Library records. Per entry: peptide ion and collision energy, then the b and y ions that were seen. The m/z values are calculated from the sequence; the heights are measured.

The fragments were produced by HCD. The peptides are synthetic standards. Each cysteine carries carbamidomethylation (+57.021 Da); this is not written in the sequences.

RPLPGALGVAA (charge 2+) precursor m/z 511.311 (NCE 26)
BEGIN PEAKS
m/z = 161.0921; intensity = 0.42; ann = y(2)+
m/z = 254.1611; intensity = 0.03; ann = b(2)+
m/z = 260.1605; intensity = 0.02; ann = y(3)+
m/z = 296.6819; intensity = 0.01; ann = b(6)++
m/z = 317.1819; intensity = 0.02; ann = y(4)+
m/z = 353.2239; intensity = 0.06; ann = b(7)++
m/z = 367.2452; intensity = 0.05; ann = b(3)+
m/z = 381.7347; intensity = 0.41; ann = b(8)++
m/z = 430.2660; intensity = 0.01; ann = y(5)+
m/z = 431.2689; intensity = 0.32; ann = b(9)++
m/z = 466.7874; intensity = 0.13; ann = b(10)++
m/z = 592.3566; intensity = 0.12; ann = b(6)+
m/z = 655.3774; intensity = 0.03; ann = y(8)+
m/z = 705.4406; intensity = 0.14; ann = b(7)+
m/z = 762.4621; intensity = 1.00; ann = b(8)+
m/z = 861.5305; intensity = 0.76; ann = b(9)+
m/z = 932.5676; intensity = 0.04; ann = b(10)+
END PEAKS

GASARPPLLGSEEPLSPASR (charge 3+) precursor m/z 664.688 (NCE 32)
BEGIN PEAKS
m/z = 129.0659; intensity = 0.02; ann = b(2)+
m/z = 175.1190; intensity = 0.03; ann = y(1)+
m/z = 215.6241; intensity = 0.02; ann = y(4)++
m/z = 216.0979; intensity = 0.02; ann = b(3)+
m/z = 319.1745; intensity = 0.02; ann = b(7)++
m/z = 333.1881; intensity = 0.01; ann = y(3)+
m/z = 364.2085; intensity = 0.20; ann = y(7)++
m/z = 375.7165; intensity = 0.01; ann = b(8)++
m/z = 430.2408; intensity = 0.24; ann = y(4)+
m/z = 432.2585; intensity = 0.05; ann = b(9)++
m/z = 443.2361; intensity = 0.16; ann = b(5)+
m/z = 460.7693; intensity = 0.07; ann = b(10)++
m/z = 504.2853; intensity = 0.05; ann = b(11)++
m/z = 517.2729; intensity = 0.28; ann = y(5)+
m/z = 568.8066; intensity = 0.03; ann = b(12)++
m/z = 630.3569; intensity = 0.12; ann = y(6)+
m/z = 633.3279; intensity = 0.05; ann = b(13)++
m/z = 727.4097; intensity = 1.00; ann = y(7)+
m/z = 750.4257; intensity = 0.21; ann = b(8)+
m/z = 775.4147; intensity = 0.03; ann = y(15)++
m/z = 856.4523; intensity = 0.14; ann = y(8)+
m/z = 863.5098; intensity = 0.18; ann = b(9)+
m/z = 888.9838; intensity = 0.01; ann = y(17)++
m/z = 920.5312; intensity = 0.12; ann = b(10)+
m/z = 932.4998; intensity = 0.06; ann = y(18)++
m/z = 985.4949; intensity = 0.05; ann = y(9)+
m/z = 1007.5632; intensity = 0.06; ann = b(11)+
m/z = 1072.5270; intensity = 0.02; ann = y(10)+
m/z = 1129.5483; intensity = 0.06; ann = y(11)+
m/z = 1136.6058; intensity = 0.10; ann = b(12)+
m/z = 1265.6484; intensity = 0.15; ann = b(13)+
END PEAKS

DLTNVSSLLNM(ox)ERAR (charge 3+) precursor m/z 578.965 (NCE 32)
BEGIN PEAKS
m/z = 175.1190; intensity = 0.08; ann = y(1)+
m/z = 229.1183; intensity = 0.34; ann = b(2)+
m/z = 246.1561; intensity = 0.02; ann = y(2)+
m/z = 266.1535; intensity = 0.01; ann = y(4)++
m/z = 330.1660; intensity = 0.10; ann = b(3)+
m/z = 396.6927; intensity = 0.02; ann = y(6)++
m/z = 402.2572; intensity = 0.03; ann = y(3)+
m/z = 444.2089; intensity = 0.04; ann = b(4)+
m/z = 453.2347; intensity = 0.04; ann = y(7)++
m/z = 509.7768; intensity = 0.05; ann = y(8)++
m/z = 543.2773; intensity = 0.06; ann = b(5)+
m/z = 553.2928; intensity = 0.22; ann = y(9)++
m/z = 596.8088; intensity = 1.00; ann = y(10)++
m/z = 646.3430; intensity = 0.37; ann = y(11)++
m/z = 703.3644; intensity = 0.44; ann = y(12)++
m/z = 745.3694; intensity = 0.09; ann = b(13)++
m/z = 753.8883; intensity = 0.67; ann = y(13)++
END PEAKS

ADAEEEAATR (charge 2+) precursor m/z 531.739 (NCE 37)
BEGIN PEAKS
m/z = 175.1190; intensity = 0.24; ann = y(1)+
m/z = 187.0713; intensity = 0.60; ann = b(2)+
m/z = 258.1085; intensity = 0.26; ann = b(3)+
m/z = 276.1666; intensity = 0.13; ann = y(2)+
m/z = 347.2037; intensity = 0.23; ann = y(3)+
m/z = 387.1510; intensity = 0.05; ann = b(4)+
m/z = 418.2408; intensity = 0.50; ann = y(4)+
m/z = 516.1936; intensity = 0.01; ann = b(5)+
m/z = 547.2834; intensity = 0.60; ann = y(5)+
m/z = 676.3260; intensity = 1.00; ann = y(6)+
m/z = 805.3687; intensity = 0.50; ann = y(7)+
m/z = 876.4058; intensity = 0.41; ann = y(8)+
m/z = 991.4327; intensity = 0.10; ann = y(9)+
END PEAKS

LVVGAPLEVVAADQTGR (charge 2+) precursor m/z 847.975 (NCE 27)
BEGIN PEAKS
m/z = 213.1598; intensity = 0.23; ann = b(2)+
m/z = 232.1404; intensity = 0.02; ann = y(2)+
m/z = 312.2282; intensity = 0.04; ann = b(3)+
m/z = 333.1881; intensity = 0.02; ann = y(3)+
m/z = 369.2496; intensity = 0.08; ann = b(4)+
m/z = 440.2867; intensity = 0.15; ann = b(5)+
m/z = 461.2467; intensity = 0.07; ann = y(4)+
m/z = 537.3395; intensity = 0.01; ann = b(6)+
m/z = 576.2736; intensity = 0.08; ann = y(5)+
m/z = 628.3357; intensity = 0.30; ann = y(12)++
m/z = 647.3107; intensity = 0.13; ann = y(6)+
m/z = 650.4236; intensity = 0.02; ann = b(7)+
m/z = 663.8542; intensity = 0.04; ann = y(13)++
m/z = 718.3478; intensity = 0.23; ann = y(7)+
m/z = 741.8992; intensity = 0.08; ann = y(15)++
m/z = 779.4662; intensity = 0.03; ann = b(8)+
m/z = 817.4163; intensity = 0.22; ann = y(8)+
m/z = 878.5346; intensity = 0.03; ann = b(9)+
m/z = 916.4847; intensity = 0.17; ann = y(9)+
m/z = 977.6030; intensity = 0.01; ann = b(10)+
m/z = 1045.5272; intensity = 0.14; ann = y(10)+
m/z = 1158.6113; intensity = 0.05; ann = y(11)+
m/z = 1255.6641; intensity = 1.00; ann = y(12)+
m/z = 1326.7012; intensity = 0.05; ann = y(13)+
m/z = 1383.7227; intensity = 0.19; ann = y(14)+
m/z = 1482.7911; intensity = 0.08; ann = y(15)+
END PEAKS

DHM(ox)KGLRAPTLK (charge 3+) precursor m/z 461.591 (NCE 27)
BEGIN PEAKS
m/z = 147.1128; intensity = 0.95; ann = y(1)+
m/z = 253.0931; intensity = 0.81; ann = b(2)+
m/z = 260.1969; intensity = 0.10; ann = y(2)+
m/z = 400.1285; intensity = 0.10; ann = b(3)+
m/z = 428.2742; intensity = 0.19; ann = y(8)++
m/z = 463.2373; intensity = 0.10; ann = b(8)++
m/z = 492.3217; intensity = 0.29; ann = y(9)++
m/z = 562.2875; intensity = 0.67; ann = b(10)++
m/z = 565.8394; intensity = 1.00; ann = y(10)++
m/z = 618.8295; intensity = 0.86; ann = b(11)++
END PEAKS

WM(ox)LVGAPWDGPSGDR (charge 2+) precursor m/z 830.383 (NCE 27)
BEGIN PEAKS
m/z = 175.1190; intensity = 0.06; ann = y(1)+
m/z = 334.1220; intensity = 0.76; ann = b(2)+
m/z = 347.1674; intensity = 0.04; ann = y(3)+
m/z = 447.2061; intensity = 0.55; ann = b(3)+
m/z = 493.7200; intensity = 0.05; ann = y(9)++
m/z = 529.2385; intensity = 0.07; ann = y(10)++
m/z = 531.2521; intensity = 0.06; ann = y(5)+
m/z = 546.2745; intensity = 0.23; ann = b(4)+
m/z = 588.2736; intensity = 0.56; ann = y(6)+
m/z = 603.2960; intensity = 0.04; ann = b(5)+
m/z = 607.2834; intensity = 0.01; ann = y(12)++
m/z = 663.8255; intensity = 0.03; ann = y(13)++
m/z = 674.3331; intensity = 0.25; ann = b(6)+
m/z = 703.3005; intensity = 0.10; ann = y(7)+
m/z = 737.3432; intensity = 0.02; ann = y(14)++
m/z = 889.3799; intensity = 0.04; ann = y(8)+
m/z = 957.4651; intensity = 0.01; ann = b(8)+
m/z = 986.4326; intensity = 1.00; ann = y(9)+
m/z = 1057.4697; intensity = 0.14; ann = y(10)+
m/z = 1072.4921; intensity = 0.03; ann = b(9)+
m/z = 1114.4912; intensity = 0.81; ann = y(11)+
m/z = 1213.5596; intensity = 0.29; ann = y(12)+
m/z = 1326.6437; intensity = 0.39; ann = y(13)+
m/z = 1473.6791; intensity = 0.02; ann = y(14)+
END PEAKS

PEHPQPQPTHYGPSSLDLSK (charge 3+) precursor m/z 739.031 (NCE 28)
BEGIN PEAKS
m/z = 147.1128; intensity = 0.13; ann = y(1)+
m/z = 227.1026; intensity = 0.07; ann = b(2)+
m/z = 234.1448; intensity = 0.22; ann = y(2)+
m/z = 347.2289; intensity = 0.21; ann = y(3)+
m/z = 364.1616; intensity = 0.68; ann = b(3)+
m/z = 407.6957; intensity = 0.06; ann = b(7)++
m/z = 423.7320; intensity = 0.02; ann = y(8)++
m/z = 462.2558; intensity = 0.08; ann = y(4)+
m/z = 506.7460; intensity = 0.05; ann = b(9)++
m/z = 575.2755; intensity = 0.38; ann = b(10)++
m/z = 589.2729; intensity = 0.23; ann = b(5)+
m/z = 602.3038; intensity = 0.19; ann = y(11)++
m/z = 656.8071; intensity = 0.30; ann = b(11)++
m/z = 685.3178; intensity = 0.17; ann = b(12)++
m/z = 686.3256; intensity = 0.09; ann = b(6)+
m/z = 701.3541; intensity = 0.26; ann = y(13)++
m/z = 813.9097; intensity = 0.58; ann = y(15)++
m/z = 820.8762; intensity = 0.04; ann = b(15)++
m/z = 846.4567; intensity = 0.24; ann = y(8)+
m/z = 903.4782; intensity = 0.64; ann = y(9)+
m/z = 926.4654; intensity = 1.00; ann = y(17)++
m/z = 934.9318; intensity = 0.41; ann = b(17)++
m/z = 991.4738; intensity = 0.13; ann = b(18)++
m/z = 994.9949; intensity = 0.08; ann = y(18)++
m/z = 1012.4847; intensity = 0.15; ann = b(9)+
m/z = 1034.9897; intensity = 0.08; ann = b(19)++
m/z = 1066.5415; intensity = 0.38; ann = y(10)+
m/z = 1149.5436; intensity = 0.04; ann = b(10)+
m/z = 1203.6005; intensity = 0.08; ann = y(11)+
m/z = 1401.7009; intensity = 0.06; ann = y(13)+
m/z = 1626.8123; intensity = 0.04; ann = y(15)+
END PEAKS

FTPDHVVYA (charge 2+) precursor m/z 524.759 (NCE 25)
BEGIN PEAKS
m/z = 249.1234; intensity = 0.58; ann = b(2)+
m/z = 253.1183; intensity = 0.56; ann = y(2)+
m/z = 398.7030; intensity = 0.03; ann = b(7)++
m/z = 400.7005; intensity = 0.40; ann = y(7)++
m/z = 451.2243; intensity = 0.03; ann = y(8)++
m/z = 480.2347; intensity = 0.05; ann = b(8)++
m/z = 588.3140; intensity = 0.03; ann = y(5)+
m/z = 697.3304; intensity = 0.07; ann = b(6)+
m/z = 796.3988; intensity = 0.46; ann = b(7)+
m/z = 800.3937; intensity = 1.00; ann = y(7)+
m/z = 901.4414; intensity = 0.05; ann = y(8)+
m/z = 959.4622; intensity = 0.06; ann = b(8)+
END PEAKS

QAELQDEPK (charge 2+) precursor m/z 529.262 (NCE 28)
BEGIN PEAKS
m/z = 147.1128; intensity = 0.12; ann = y(1)+
m/z = 200.1030; intensity = 0.21; ann = b(2)+
m/z = 244.1656; intensity = 0.96; ann = y(2)+
m/z = 308.6505; intensity = 0.03; ann = y(5)++
m/z = 329.1456; intensity = 0.12; ann = b(3)+
m/z = 365.1925; intensity = 0.18; ann = y(6)++
m/z = 373.2082; intensity = 0.21; ann = y(3)+
m/z = 429.7138; intensity = 0.03; ann = y(7)++
m/z = 442.2296; intensity = 0.05; ann = b(4)+
m/z = 488.2351; intensity = 0.79; ann = y(4)+
m/z = 616.2937; intensity = 1.00; ann = y(5)+
m/z = 729.3777; intensity = 0.63; ann = y(6)+
m/z = 858.4203; intensity = 0.60; ann = y(7)+
m/z = 911.4105; intensity = 0.02; ann = b(8)+
m/z = 929.4575; intensity = 0.18; ann = y(8)+
END PEAKS

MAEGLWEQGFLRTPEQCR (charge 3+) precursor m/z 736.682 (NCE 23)
BEGIN PEAKS
m/z = 175.1190; intensity = 0.03; ann = y(1)+
m/z = 203.0849; intensity = 0.22; ann = b(2)+
m/z = 332.1275; intensity = 0.12; ann = b(3)+
m/z = 389.1489; intensity = 0.06; ann = b(4)+
m/z = 473.7298; intensity = 0.03; ann = y(7)++
m/z = 502.2330; intensity = 0.13; ann = b(5)+
m/z = 530.2719; intensity = 0.04; ann = y(8)++
m/z = 603.8060; intensity = 0.03; ann = y(9)++
m/z = 632.3168; intensity = 0.12; ann = y(10)++
m/z = 688.3123; intensity = 0.07; ann = b(6)+
m/z = 689.3035; intensity = 0.09; ann = y(5)+
m/z = 696.3461; intensity = 0.21; ann = y(11)++
m/z = 709.8479; intensity = 0.03; ann = b(12)++
m/z = 760.8674; intensity = 0.43; ann = y(12)++
m/z = 817.3549; intensity = 0.03; ann = b(7)+
m/z = 853.9070; intensity = 1.00; ann = y(13)++
m/z = 910.4490; intensity = 0.18; ann = y(14)++
m/z = 938.9598; intensity = 0.51; ann = y(15)++
m/z = 1003.4811; intensity = 0.52; ann = y(16)++
m/z = 1038.9996; intensity = 0.22; ann = y(17)++
END PEAKS

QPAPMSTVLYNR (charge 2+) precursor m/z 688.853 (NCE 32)
BEGIN PEAKS
m/z = 175.1190; intensity = 0.18; ann = y(1)+
m/z = 226.1186; intensity = 0.11; ann = b(2)+
m/z = 289.1619; intensity = 0.18; ann = y(2)+
m/z = 297.1557; intensity = 0.20; ann = b(3)+
m/z = 452.2252; intensity = 0.31; ann = y(3)+
m/z = 540.7789; intensity = 0.43; ann = y(9)++
m/z = 565.3093; intensity = 0.42; ann = y(4)+
m/z = 576.2975; intensity = 0.07; ann = y(10)++
m/z = 624.8239; intensity = 0.01; ann = y(11)++
m/z = 664.3777; intensity = 0.31; ann = y(5)+
m/z = 765.4254; intensity = 0.41; ann = y(6)+
m/z = 852.4574; intensity = 1.00; ann = y(7)+
m/z = 983.4979; intensity = 0.31; ann = y(8)+
m/z = 1080.5507; intensity = 0.72; ann = y(9)+
m/z = 1151.5878; intensity = 0.61; ann = y(10)+
END PEAKS

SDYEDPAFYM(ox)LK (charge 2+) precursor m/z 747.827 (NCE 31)
BEGIN PEAKS
m/z = 147.1128; intensity = 0.04; ann = y(1)+
m/z = 203.0663; intensity = 0.20; ann = b(2)+
m/z = 260.1969; intensity = 0.04; ann = y(2)+
m/z = 366.1296; intensity = 0.24; ann = b(3)+
m/z = 407.2323; intensity = 0.17; ann = y(3)+
m/z = 443.2306; intensity = 0.12; ann = y(7)++
m/z = 495.1722; intensity = 0.08; ann = b(4)+
m/z = 500.7440; intensity = 0.02; ann = y(8)++
m/z = 570.2956; intensity = 0.21; ann = y(4)+
m/z = 610.1991; intensity = 0.06; ann = b(5)+
m/z = 717.3640; intensity = 0.17; ann = y(5)+
m/z = 778.2890; intensity = 0.02; ann = b(7)+
m/z = 788.4011; intensity = 0.11; ann = y(6)+
m/z = 885.4539; intensity = 1.00; ann = y(7)+
m/z = 1000.4808; intensity = 0.32; ann = y(8)+
m/z = 1129.5234; intensity = 0.15; ann = y(9)+
m/z = 1292.5868; intensity = 0.05; ann = y(10)+
END PEAKS

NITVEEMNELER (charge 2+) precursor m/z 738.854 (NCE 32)
BEGIN PEAKS
m/z = 175.1190; intensity = 0.22; ann = y(1)+
m/z = 228.1343; intensity = 0.35; ann = b(2)+
m/z = 329.1819; intensity = 0.11; ann = b(3)+
m/z = 546.2882; intensity = 0.04; ann = y(4)+
m/z = 660.3311; intensity = 0.16; ann = y(5)+
m/z = 791.3716; intensity = 0.24; ann = y(6)+
m/z = 920.4142; intensity = 0.27; ann = y(7)+
m/z = 1049.4568; intensity = 0.90; ann = y(8)+
m/z = 1148.5253; intensity = 0.51; ann = y(9)+
m/z = 1249.5729; intensity = 1.00; ann = y(10)+
END PEAKS